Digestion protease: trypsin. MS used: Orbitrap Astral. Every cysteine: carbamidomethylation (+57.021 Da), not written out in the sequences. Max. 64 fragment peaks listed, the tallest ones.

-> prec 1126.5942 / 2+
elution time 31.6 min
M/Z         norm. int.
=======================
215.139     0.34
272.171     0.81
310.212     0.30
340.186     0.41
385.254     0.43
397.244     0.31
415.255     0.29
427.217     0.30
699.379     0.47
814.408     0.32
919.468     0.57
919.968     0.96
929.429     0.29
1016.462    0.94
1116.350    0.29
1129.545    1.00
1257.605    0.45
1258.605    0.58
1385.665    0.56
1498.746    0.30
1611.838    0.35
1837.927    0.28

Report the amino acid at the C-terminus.
Arginine, written R.

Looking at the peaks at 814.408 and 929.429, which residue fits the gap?
The difference is 115.021, which corresponds to aspartate (D), residue mass 115.027.

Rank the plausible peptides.
LTISPELLQQLSDDQGELPR [0.99]

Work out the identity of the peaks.
272.171: y2, 385.254: y3, 699.379: y6, 814.408: y7, 929.429: y8, 1016.462: y9, 1129.545: y10, 1257.605: y11, 1385.665: y12, 1498.746: y13, 1611.838: y14, 1837.927: y16, 919.468: y16++, 215.139: b2, 415.255: b4, 310.212: b3-H2O, 397.244: b4-H2O, 340.186: internal PEL, 427.217: internal ISPE, 919.968: y16++ isotope, 1258.605: y11 isotope